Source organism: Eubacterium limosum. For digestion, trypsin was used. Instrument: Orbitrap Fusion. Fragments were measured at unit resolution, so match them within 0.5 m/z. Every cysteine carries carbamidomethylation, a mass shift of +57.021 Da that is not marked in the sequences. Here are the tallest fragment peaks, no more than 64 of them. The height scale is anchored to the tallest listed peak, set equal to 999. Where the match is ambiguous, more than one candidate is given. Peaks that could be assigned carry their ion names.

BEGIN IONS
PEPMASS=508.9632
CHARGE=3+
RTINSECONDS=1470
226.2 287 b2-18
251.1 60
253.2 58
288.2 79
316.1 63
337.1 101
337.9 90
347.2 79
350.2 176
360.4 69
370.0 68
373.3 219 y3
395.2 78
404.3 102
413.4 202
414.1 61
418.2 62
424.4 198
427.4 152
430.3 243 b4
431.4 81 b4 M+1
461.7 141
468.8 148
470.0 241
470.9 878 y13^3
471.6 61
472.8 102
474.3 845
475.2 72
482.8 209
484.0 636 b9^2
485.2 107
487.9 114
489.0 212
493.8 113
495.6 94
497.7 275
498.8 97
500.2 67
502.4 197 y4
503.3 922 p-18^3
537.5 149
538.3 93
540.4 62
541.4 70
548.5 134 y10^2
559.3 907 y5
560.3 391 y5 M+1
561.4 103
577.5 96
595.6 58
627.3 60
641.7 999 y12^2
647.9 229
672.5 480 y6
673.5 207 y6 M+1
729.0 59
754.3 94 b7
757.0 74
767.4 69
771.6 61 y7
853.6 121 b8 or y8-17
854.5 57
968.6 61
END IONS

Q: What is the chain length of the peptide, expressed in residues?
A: A total of 14 residues.

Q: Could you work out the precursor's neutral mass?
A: 1523.868 Da, found by subtracting 1.00728 from the m/z and multiplying the difference by 3.

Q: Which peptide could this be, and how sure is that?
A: DKGEKPVVLGEVVR
Match probability: 0.99

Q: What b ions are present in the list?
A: b4, b7 and b9.

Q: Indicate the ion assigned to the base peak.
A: At m/z 641.7: y12^2, corresponding to the last 12 residues (GEKPVVLGEVVR), charge 2+.

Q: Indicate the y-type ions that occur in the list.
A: y3, y4, y5, y6, y7, y10, y12 and y13.

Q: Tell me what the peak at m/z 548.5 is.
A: The peak at m/z 548.5 belongs to y10^2, i.e. the last 10 residues (KPVVLGEVVR), charge 2+.